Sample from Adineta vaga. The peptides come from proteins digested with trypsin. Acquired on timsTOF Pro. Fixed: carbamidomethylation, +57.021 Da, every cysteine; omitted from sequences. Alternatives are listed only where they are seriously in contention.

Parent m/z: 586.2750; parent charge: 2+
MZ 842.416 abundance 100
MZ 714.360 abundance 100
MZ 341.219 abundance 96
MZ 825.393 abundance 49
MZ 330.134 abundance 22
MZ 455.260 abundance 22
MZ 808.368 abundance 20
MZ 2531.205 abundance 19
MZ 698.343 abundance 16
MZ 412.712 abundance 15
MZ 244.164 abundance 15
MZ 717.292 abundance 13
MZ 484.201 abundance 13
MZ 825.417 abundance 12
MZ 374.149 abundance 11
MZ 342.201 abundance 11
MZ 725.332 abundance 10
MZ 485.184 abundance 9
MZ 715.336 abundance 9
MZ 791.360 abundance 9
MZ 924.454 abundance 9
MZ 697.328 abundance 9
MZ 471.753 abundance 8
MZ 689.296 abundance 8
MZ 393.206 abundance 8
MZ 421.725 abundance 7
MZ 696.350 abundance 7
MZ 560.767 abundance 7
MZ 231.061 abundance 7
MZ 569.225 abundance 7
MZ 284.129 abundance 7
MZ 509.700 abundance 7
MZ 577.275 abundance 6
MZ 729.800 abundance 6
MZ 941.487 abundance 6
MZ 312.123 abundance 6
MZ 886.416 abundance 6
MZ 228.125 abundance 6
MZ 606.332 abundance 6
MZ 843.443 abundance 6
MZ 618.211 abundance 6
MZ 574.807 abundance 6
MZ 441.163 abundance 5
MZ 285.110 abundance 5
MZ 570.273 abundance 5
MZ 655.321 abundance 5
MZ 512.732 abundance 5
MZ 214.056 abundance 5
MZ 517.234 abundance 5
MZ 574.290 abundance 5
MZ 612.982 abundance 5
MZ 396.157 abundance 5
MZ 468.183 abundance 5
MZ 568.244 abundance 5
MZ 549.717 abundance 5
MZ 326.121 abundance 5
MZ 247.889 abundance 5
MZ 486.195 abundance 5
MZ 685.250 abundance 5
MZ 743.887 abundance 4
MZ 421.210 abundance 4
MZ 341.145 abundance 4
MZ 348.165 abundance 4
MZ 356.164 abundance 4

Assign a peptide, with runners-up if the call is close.
* DDVQQMNPPK	0.99

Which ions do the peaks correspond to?
842.416: y(7), 714.360: y(6), 341.219: y(3), 825.393: y(7)-NH3, 330.134: b(3), 455.260: y(4), 244.164: y(2), 717.292: b(6), 374.149: internal QMN, 924.454: y(8)-NH3, 697.328: y(6)-NH3, 689.296: a(6), 231.061: b(2), 569.225: b(5)-NH3, 577.275: parent-H2O++, 941.487: y(8), 312.123: b(3)-H2O, 441.163: b(4)-NH3

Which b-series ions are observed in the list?
b2, b3 and b6.

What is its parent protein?
Myosin heavy chain (EDS130_LOCUS12759, A0A814DMT6, Adineta ricciae), residues 219 to 228 (not unique: other genes encoding it, 40).

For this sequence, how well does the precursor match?
Taking 586.2742 as the calculated m/z, the error equals +1.3 ppm.